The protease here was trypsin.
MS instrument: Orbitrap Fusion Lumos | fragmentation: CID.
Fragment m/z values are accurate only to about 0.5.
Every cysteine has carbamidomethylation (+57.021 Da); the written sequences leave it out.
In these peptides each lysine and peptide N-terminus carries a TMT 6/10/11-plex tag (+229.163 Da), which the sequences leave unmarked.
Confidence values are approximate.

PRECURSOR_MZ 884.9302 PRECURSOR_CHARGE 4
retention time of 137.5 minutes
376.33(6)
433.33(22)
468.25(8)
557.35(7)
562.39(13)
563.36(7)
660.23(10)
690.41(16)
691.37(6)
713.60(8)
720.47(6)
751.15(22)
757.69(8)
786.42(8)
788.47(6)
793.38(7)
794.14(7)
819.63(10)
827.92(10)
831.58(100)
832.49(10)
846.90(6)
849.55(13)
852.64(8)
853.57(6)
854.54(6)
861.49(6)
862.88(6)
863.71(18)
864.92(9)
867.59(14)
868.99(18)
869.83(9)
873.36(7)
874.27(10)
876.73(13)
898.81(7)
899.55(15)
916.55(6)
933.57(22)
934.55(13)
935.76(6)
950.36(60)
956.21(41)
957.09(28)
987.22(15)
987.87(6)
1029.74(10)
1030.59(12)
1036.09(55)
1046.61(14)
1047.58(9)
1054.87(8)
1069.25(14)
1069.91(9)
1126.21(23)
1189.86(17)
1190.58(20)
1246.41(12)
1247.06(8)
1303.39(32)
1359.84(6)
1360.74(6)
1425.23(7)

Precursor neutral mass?
Neutral mass = 4 × (m/z − 1.00728) = 3535.692 Da.

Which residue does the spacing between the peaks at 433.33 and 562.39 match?
The gap comes to 129.06. The residue that fits is glutamate (E), residue mass 129.04.

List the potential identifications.
- DFTSFSTHNCSGPENPELQILNEQEGK - 99%

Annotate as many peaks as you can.
376.33 -> y1, 433.33 -> y2, 562.39 -> y3, 563.36 -> y3 M+1, 690.41 -> y4, 691.37 -> y4 M+1, 819.63 -> y5, 916.55 -> y6-NH3, 933.57 -> y6, 934.55 -> y6 M+1, 956.21 -> b15^2+, 1046.61 -> y7, 1047.58 -> y7 M+1, 1069.25 -> b17^2+, 1189.86 -> b19^2+, 1246.41 -> b20^2+, 1359.84 -> b22^2+

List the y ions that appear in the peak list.
y1, y2, y3, y4, y5, y6 and y7.

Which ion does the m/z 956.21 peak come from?
Peak m/z 956.21 -> b15^2+: the first 15 residues (DFTSFSTHNCSGPEN), charge 2+.

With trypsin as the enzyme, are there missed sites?
Missed cleavages: none.